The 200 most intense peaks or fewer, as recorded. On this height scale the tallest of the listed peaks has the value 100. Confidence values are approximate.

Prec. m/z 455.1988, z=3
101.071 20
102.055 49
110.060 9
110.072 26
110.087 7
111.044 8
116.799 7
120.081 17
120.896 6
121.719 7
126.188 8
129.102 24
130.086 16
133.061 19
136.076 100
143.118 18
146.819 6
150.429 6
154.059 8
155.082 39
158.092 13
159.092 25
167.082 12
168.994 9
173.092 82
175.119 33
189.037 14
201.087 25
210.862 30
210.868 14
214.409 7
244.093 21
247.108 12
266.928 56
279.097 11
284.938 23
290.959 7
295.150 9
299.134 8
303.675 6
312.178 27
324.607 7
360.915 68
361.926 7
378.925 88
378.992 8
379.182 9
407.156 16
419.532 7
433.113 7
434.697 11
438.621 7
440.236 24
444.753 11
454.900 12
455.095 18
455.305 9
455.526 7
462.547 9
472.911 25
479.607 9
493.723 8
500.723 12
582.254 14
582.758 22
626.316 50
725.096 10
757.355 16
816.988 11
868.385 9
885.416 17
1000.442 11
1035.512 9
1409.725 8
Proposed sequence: AEYDQMWQHR - very strong, 99%
Monoisotopic mass: 1362.5775 Da
Matched intensity: 43%
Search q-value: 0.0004
Neutral mass: 1362.575 Da
Residues the ladder does not order: A1-E2
Annotation:
101.071  imm Q
102.055  imm E
110.072  imm H
136.076  imm Y
158.092  y1-NH3
159.092  imm W
173.092  a2
175.119  y1
201.087  b2
295.150  y2-NH3
312.178  y2
379.182  y5++
407.156  internal-YDQ
434.697  y6-NH3++
440.236  y3
500.723  y7++
582.254  y8++
626.316  y4
757.355  y5
868.385  y6-NH3
885.416  y6
1000.442  y7

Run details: Sample source (organism): Escherichia coli. Sample conditions: strain: K-12 BW25113; material: cell lysate (soluble high molecular weight proteome); treatment: crosslinked with disuccinimidyl suberate; extract: SEC fractions pooled, SCX and hSAX fractionation; fraction: SCX 18, hSAX 10. Digest: trypsin. Acquired on Q Exactive.